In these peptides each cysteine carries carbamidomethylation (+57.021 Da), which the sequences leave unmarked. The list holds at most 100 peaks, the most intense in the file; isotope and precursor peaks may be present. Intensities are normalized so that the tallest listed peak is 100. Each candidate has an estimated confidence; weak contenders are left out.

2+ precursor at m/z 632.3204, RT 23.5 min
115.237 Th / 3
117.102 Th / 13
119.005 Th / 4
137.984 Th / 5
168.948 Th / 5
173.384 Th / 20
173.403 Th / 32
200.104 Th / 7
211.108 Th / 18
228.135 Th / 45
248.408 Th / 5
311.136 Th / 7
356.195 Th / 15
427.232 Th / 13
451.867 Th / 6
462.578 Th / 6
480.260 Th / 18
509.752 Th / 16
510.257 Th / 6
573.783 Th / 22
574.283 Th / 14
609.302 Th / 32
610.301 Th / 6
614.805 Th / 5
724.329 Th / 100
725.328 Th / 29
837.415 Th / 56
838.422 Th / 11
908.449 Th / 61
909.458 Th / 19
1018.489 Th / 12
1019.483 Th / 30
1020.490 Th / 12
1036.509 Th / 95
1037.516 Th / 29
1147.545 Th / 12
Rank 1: VQQAIN[+0.9840]EAYAR
Est. probability: 99%
PTMs: deamidation on N6
Formula: C54H86N16O19
Monoisotopic mass: 1262.6255 Da
Precursor error: +0.6 ppm
Source protein: NADH-quinone oxidoreductase subunit 1 (nqo1, A0A0D8FWY3)
Location: 132-142
Taxon: Ferrimicrobium acidiphilum
Fragment ions:
ion	m/z
y4	480.260
y5	609.302
y6	724.329
y7	837.415
y8	908.449
y9	1036.509
b2	228.135
b3	356.195
b4	427.232
b9	1018.489
y9-17	1019.483
y9-18(2+)	509.752
y10-17	1147.545
y10-18(2+)	573.783
b2-17	211.108
internal-QA	200.104
y9-18(2+) 13C	510.257
y10-18(2+) 13C	574.283
y5 13C	610.301
y6 13C	725.328
y7 13C	838.422
y8 13C	909.458
y9-17 13C	1020.490
y9 13C	1037.516

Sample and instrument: This sample is of Ferrimicrobium acidiphilum DSM 19497 origin. Experimental condition: run type: fraction series; strain: DSM 19497; material: cells; fraction: basic reverse phase fraction 03. Proteins were proteolysed with trypsin. Instrument = Orbitrap Fusion; fragmentation = HCD.